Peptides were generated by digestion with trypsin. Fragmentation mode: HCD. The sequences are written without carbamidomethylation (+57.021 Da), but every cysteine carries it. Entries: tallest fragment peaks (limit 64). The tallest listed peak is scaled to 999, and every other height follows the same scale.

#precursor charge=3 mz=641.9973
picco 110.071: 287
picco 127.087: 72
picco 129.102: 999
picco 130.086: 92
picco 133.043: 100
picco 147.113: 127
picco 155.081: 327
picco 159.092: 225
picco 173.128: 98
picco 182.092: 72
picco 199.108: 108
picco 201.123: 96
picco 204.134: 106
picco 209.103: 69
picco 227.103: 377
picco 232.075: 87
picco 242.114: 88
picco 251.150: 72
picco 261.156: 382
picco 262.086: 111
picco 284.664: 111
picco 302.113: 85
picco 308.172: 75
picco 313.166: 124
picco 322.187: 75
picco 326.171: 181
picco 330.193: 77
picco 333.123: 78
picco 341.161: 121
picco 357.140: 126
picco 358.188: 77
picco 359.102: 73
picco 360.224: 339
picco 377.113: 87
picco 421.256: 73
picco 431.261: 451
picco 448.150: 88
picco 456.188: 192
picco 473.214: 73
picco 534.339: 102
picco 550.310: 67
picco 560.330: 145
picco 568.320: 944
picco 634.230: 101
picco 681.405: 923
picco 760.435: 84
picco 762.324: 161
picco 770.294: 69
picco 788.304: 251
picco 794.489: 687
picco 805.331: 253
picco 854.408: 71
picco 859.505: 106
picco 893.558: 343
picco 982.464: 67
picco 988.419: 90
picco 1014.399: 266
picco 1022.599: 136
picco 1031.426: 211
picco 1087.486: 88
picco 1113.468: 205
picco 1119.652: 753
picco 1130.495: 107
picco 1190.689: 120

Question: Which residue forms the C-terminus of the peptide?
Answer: Lysine, symbol K.

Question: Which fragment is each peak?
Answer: 147.113 y1, 204.134 y2, 261.156 y3, 360.224 y4, 431.261 y5, 568.320 y6, 284.664 y6²⁺, 681.405 y7, 794.489 y8, 893.558 y9, 1022.599 y10, 1119.652 y11, 560.330 y11²⁺, 1190.689 y12, 358.188 b2, 473.214 b3, 805.331 b6, 1031.426 b8, 1130.495 b9, 129.102 y1-H2O, 130.086 y1-NH3, 341.161 b2-NH3, 456.188 b3-NH3, 788.304 b6-NH3, 1014.399 b8-NH3, 1113.468 b9-NH3, 330.193 a2, 199.108 int(PE-CO), 209.103 int(HA), 227.103 int(PE), 232.075 int(CA), 251.150 int(LH), 262.086 int(TC), 302.113 int(WD), 308.172 int(HAV), 322.187 int(LHA), 326.171 int(PEV), 333.123 int(TCA), 359.102 int(DTC-H2O), 377.113 int(DTC), 421.256 int(LHAV), 448.150 int(DTCA), 110.071 imm(H), 133.043 imm(C(cam)), 159.092 imm(W)

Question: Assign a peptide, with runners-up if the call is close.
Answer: (carb)-KWDTCAPEVILHAVGGK
Reliability: confident, 99%
Lower-ranked matches: none close

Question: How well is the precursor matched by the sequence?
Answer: The expected m/z is 641.9964, making the error +1.5 ppm.

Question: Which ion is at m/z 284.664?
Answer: That peak, m/z 284.664, is y6²⁺: the last 6 residues (HAVGGK), charge 2+.

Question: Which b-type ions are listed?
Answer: b2, b3, b6, b8 and b9.